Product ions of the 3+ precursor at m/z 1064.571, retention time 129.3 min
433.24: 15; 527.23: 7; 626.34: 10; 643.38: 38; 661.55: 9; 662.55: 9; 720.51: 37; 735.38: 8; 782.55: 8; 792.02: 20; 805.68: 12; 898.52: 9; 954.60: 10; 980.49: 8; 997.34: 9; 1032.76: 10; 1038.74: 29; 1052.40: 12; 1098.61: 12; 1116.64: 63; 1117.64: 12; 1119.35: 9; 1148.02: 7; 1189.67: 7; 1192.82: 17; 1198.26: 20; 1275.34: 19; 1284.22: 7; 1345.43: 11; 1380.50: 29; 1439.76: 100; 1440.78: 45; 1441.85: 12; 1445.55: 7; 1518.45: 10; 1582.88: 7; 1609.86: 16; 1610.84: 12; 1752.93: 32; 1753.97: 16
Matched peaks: 527.23 is y5 | 626.34 is y6 +V | 954.60 is y9 +TQV | 1439.76 is y14 | 720.51 is y14++ | 1609.86 is y16 +GI | 805.68 is y16++ | 1038.74 is y20++ | 1148.02 is y22++ +SM | 1275.34 is y25++ +PAS | 1380.50 is y27++ +PI | 433.24 is b1 +[+304.2071]-Q | 643.38 is b3 +PI | 898.52 is b6 +PAS | 1116.64 is b8 +SM | 735.38 is b11++ +PQQ | 1582.88 is b12 +I | 792.02 is b12++ | 1752.93 is b14 +GI | 1445.55 is b25++ | 1098.61 is b8-H2O | 1117.64 is b8 M+1 | 1440.78 is y14 M+1 | 1610.84 is y16 M+1 | 1753.97 is b14 M+1
Top candidate: [+304.2071]-QPIPASSMPQQIGIPTSSLTQVVHSAGR (probable)
Species: Homo sapiens | Order taken from the database: P2-I3, P4-S6, S7-M8, P9-Q11, G13-I14, P15-L19, T20-V22, H24-S25, A26-R28

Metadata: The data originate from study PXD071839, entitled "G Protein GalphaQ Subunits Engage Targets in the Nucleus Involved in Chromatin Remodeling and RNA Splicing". The sample is from Homo sapiens. Experimental condition: strain: HEK293A; material: cells; extract: streptavidin pulldown of biotinylated proteins; multiplexed conditions: Galphaq(Q209L)-TurboID, Galphaq(wild type)-TurboID, TurboID-CaaX control. Proteins were subjected to digestion with trypsin. The instrument was Orbitrap Fusion, and the fragmentation method was CID. Fragment masses are of low resolution, good to about 0.5 m/z.